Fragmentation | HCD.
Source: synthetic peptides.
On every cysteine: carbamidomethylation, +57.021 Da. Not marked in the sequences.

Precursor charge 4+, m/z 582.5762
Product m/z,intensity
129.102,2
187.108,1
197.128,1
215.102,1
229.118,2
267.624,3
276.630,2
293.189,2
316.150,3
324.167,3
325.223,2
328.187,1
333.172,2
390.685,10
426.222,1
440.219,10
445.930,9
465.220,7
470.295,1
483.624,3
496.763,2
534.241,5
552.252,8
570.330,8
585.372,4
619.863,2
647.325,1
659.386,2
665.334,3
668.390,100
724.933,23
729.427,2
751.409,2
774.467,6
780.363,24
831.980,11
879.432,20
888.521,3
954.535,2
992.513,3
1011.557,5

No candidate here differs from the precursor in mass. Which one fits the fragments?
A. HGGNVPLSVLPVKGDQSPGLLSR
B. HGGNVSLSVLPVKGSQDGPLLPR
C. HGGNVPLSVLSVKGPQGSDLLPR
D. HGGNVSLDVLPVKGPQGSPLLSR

HGGNVSLDVLPVKGPQGSPLLSR, listed as D. Ion matches (b and y): 2 for A, 8 for B, 1 for C and 25 for D.

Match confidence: confident
Annotated peaks: [(668.390, "y13++"), (780.363, "b8"), (724.933, "y14++"), (879.432, "b9"), (831.980, "y16++"), (440.219, "b9++"), (390.685, "b8++"), (445.930, "y13+++"), (552.252, "b6"), (570.330, "y11++"), (465.220, "b5"), (774.467, "y15++"), (534.241, "b6-H2O"), (1011.557, "y10"), (585.372, "y5"), (324.167, "b7-H2O++"), (267.624, "b6-H2O++"), (483.624, "y14+++"), (992.513, "b10"), (316.150, "SLD internal"), (888.521, "y17++"), (665.334, "b7"), (276.630, "b6++"), (229.118, "LD internal"), (325.223, "PVK internal"), (496.763, "b10++"), (729.427, "y7"), (333.172, "b7++"), (659.386, "y13-H2O++"), (954.535, "y9"), (293.189, "y5++"), (619.863, "y12++"), (187.108, "VS internal"), (215.102, "DV internal"), (647.325, "b7-H2O"), (328.187, "LDV internal"), (197.128, "PV internal")]